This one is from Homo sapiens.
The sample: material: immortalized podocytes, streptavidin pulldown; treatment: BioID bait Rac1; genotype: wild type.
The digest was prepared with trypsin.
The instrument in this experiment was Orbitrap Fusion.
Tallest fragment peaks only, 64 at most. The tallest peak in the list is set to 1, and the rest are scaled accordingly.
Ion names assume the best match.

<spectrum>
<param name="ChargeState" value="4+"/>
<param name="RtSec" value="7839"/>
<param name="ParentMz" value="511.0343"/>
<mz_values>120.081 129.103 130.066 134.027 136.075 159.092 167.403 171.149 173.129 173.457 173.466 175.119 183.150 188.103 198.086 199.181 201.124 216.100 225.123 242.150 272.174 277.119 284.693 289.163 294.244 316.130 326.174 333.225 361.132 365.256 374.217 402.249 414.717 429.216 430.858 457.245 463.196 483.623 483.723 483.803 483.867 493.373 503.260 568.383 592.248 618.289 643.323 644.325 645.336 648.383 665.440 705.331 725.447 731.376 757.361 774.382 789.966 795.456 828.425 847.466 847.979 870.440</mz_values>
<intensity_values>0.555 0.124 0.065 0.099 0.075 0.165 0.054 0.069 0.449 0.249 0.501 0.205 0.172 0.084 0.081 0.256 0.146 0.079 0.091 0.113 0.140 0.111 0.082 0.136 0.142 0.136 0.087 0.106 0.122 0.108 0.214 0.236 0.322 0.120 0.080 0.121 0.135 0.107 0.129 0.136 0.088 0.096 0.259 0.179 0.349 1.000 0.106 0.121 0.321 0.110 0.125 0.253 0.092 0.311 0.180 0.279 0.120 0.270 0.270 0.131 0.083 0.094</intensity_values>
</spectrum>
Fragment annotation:
imm(F) 120.081
y1-H2O 129.103
a2 173.129
b2 201.124
y5 2+ 284.693
y6 2+ 333.225
y5 568.383
y6 665.440
y13 2+ 725.447
y14 2+ 789.966
y15 2+ 847.466
ID: TVFDEAIRAVLC(cm)PPPVKK (probable, 90%)
Elemental formula: C93H153N23O26S; Calculated monoisotopic mass: 2040.1078 Da; Mass error: +0.2 ppm; Matched intensity: 19%; Backbone bonds with an ion: 6 of 17; Residues whose order the peaks leave open: T1-V2, A6-C12, P14-K18
Probable co-eluting peptide: NTIQWLENELNR (3+, m/z 510.59): y1 175.119, b2 216.100, y2 289.163, y3 402.249, b4 457.245, b5 643.323, y5 645.336, y6 774.382